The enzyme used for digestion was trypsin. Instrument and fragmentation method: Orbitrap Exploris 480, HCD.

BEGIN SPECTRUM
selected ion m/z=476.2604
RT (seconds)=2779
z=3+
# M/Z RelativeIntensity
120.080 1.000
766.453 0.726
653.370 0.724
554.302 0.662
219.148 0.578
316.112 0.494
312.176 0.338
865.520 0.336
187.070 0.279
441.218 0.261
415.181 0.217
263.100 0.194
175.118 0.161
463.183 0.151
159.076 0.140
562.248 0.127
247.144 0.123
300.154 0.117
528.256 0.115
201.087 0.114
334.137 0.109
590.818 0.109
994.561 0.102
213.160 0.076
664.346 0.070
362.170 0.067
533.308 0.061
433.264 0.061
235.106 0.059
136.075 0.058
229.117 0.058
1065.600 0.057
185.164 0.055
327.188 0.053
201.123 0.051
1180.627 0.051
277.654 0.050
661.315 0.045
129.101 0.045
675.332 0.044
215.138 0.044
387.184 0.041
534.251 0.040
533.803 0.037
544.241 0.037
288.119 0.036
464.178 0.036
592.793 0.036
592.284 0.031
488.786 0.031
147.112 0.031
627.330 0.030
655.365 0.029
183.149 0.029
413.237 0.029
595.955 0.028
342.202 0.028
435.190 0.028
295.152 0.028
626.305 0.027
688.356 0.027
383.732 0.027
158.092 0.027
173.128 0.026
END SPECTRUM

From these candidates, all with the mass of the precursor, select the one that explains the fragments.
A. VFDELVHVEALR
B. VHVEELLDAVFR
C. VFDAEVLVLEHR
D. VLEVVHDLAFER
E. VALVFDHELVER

Choice C, VFDAEVLVLEHR. Ion types: b and y; matched: 8 for A, 2 for B, 21 for C, 5 for D and 2 for E.

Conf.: confident
Peak assignments:
  175.118 y1
  312.176 y2
  441.218 y3
  554.302 y4
  277.654 y4^2
  653.370 y5
  327.188 y5^2
  766.453 y6
  383.732 y6^2
  865.520 y7
  433.264 y7^2
  994.561 y8
  1065.600 y9
  533.308 y9^2
  1180.627 y10
  590.818 y10^2
  664.346 y11^2
  247.144 b2
  362.170 b3
  562.248 b5
  661.315 b6
  158.092 y1-17
  295.152 y2-17
  488.786 y8-18^2
  544.241 b5-18
  219.148 a2
  534.251 a5
  159.076 internal DA-28
  185.164 internal VL-28
  187.070 internal DA
  201.087 internal AE
  201.123 internal EV-28
  213.160 internal VL
  229.117 internal EV
  235.106 internal FD-28
  263.100 internal FD
  300.154 internal AEV
  316.112 internal DAE
  334.137 internal FDA
  342.202 internal EVL
  413.237 internal AEVL
  415.181 internal DAEV
  463.183 internal FDAE
  120.080 imm F